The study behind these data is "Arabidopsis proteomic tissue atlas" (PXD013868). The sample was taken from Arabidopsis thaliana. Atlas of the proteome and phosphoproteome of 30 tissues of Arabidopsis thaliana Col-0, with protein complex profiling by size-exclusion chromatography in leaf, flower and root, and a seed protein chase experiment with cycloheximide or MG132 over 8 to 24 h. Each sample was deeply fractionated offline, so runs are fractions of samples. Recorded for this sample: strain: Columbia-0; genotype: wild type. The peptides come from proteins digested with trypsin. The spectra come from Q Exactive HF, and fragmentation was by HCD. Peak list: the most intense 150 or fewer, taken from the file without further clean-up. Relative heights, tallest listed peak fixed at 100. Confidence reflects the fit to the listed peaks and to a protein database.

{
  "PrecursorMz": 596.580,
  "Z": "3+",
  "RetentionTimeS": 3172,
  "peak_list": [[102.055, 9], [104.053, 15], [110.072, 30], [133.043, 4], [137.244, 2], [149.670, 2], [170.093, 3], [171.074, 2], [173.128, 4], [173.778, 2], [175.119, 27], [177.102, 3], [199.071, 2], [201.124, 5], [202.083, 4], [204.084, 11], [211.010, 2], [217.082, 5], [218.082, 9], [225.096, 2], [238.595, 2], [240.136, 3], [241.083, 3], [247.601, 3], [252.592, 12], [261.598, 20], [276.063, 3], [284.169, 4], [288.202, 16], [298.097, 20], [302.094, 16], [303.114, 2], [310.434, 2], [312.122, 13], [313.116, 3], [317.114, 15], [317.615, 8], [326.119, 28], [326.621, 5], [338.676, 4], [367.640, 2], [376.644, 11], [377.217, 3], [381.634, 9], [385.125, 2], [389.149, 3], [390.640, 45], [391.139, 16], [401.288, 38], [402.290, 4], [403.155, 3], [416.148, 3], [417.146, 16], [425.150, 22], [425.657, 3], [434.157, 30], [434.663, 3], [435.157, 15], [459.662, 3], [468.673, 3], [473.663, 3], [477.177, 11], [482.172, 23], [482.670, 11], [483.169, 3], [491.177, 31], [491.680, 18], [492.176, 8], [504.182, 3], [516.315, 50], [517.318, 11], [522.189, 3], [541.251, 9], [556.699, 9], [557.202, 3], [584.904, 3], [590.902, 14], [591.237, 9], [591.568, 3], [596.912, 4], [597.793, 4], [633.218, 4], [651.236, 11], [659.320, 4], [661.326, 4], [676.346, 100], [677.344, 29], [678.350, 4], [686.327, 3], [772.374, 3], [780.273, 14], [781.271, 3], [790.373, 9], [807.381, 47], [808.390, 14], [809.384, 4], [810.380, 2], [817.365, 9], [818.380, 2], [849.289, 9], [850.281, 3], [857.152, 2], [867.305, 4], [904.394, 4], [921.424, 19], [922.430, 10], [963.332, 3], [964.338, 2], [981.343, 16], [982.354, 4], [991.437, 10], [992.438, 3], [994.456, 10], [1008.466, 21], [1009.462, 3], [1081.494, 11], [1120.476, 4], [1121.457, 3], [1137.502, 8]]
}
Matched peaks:
102.055  imm(E)
104.053  imm(M)
110.072  imm(H)
133.043  imm(C(cam))
175.119  y1
199.071  internal SE-H2O
202.083  internal SN
217.082  internal SE
218.082  b3++
252.592  b4-H2O++
261.598  b4++
276.063  internal C[Carbamidomethyl]D
288.202  y2
298.097  b2
317.114  b5-H2O++
317.615  b5-H2O++ 13C
326.119  b5++
326.621  b5++ 13C
338.676  y5++
381.634  b6-H2O++
389.149  internal C[Carbamidomethyl]DL
390.640  b6++
391.139  b6++ 13C
401.288  y3
402.290  y3 13C
417.146  b3-H2O
425.150  b7-H2O++
434.157  b7++
482.172  b8-H2O++
482.670  b8-H2O++ 13C
483.169  b8-H2O++ 13C2
491.177  b8++
491.680  b8++ 13C
504.182  b4-H2O
516.315  y4
517.318  y4 13C
522.189  b4
556.699  b9++
557.202  b9++ 13C
590.902  p-NH3+++
591.237  p-NH3+++ 13C
591.568  p-NH3+++ 13C2
633.218  b5-H2O
651.236  b5
659.320  y5-NH3
676.346  y5
677.344  y5 13C
678.350  y5 13C2
780.273  b6
781.271  b6 13C
807.381  y6
808.390  y6 13C
849.289  b7-H2O
867.305  b7
921.424  y7
922.430  y7 13C
963.332  b8-H2O
964.338  b8-H2O 13C
981.343  b8
982.354  b8 13C
991.437  y8-NH3
992.438  y8-NH3 13C
1008.466  y8
1009.462  y8 13C
1120.476  y9-NH3
1137.502  y9
Call: HC[Carbamidomethyl]HSEESNMC[Carbamidomethyl]DLLR
ID confidence: 0.99
Formula: C69H110N24O26S3; Cleavages seen: 12 of 13; Protein: Alcohol dehydrogenase class-P (ADH1, P06525); Residues: 104-117; Species: Arabidopsis thaliana; Measured neutral mass: 1786.718 Da